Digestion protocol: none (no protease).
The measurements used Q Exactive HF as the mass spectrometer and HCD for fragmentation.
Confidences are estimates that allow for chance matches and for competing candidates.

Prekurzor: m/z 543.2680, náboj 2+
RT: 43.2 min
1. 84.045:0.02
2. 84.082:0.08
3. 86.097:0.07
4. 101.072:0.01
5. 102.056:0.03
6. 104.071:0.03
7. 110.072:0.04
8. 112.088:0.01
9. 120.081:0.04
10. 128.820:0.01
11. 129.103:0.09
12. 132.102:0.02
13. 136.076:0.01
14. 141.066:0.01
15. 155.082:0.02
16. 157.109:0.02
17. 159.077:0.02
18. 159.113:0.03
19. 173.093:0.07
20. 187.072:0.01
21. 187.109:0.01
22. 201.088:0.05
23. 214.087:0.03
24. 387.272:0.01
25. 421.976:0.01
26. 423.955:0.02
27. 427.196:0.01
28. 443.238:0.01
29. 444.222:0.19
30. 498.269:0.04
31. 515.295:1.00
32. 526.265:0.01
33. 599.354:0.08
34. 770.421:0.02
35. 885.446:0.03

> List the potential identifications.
{"AEDGNPDRVL": "99%"}

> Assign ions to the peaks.
* 84.045 = imm. E-H2O
* 86.097 = imm. L/I
* 102.056 = imm. E
* 112.088 = imm. R-NH3
* 132.102 = y_1
* 173.093 = a_2
* 201.088 = b_2
* 387.272 = y_3
* 599.354 = y_5
* 770.421 = y_7
* 885.446 = y_8

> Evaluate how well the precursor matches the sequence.
The error is +6.0 ppm, given a calculated m/z of 543.2647.

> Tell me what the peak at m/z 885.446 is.
That peak, m/z 885.446, is y_8: the last 8 residues (DGNPDRVL), charge 1+.

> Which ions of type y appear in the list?
y1, y3, y5, y7 and y8.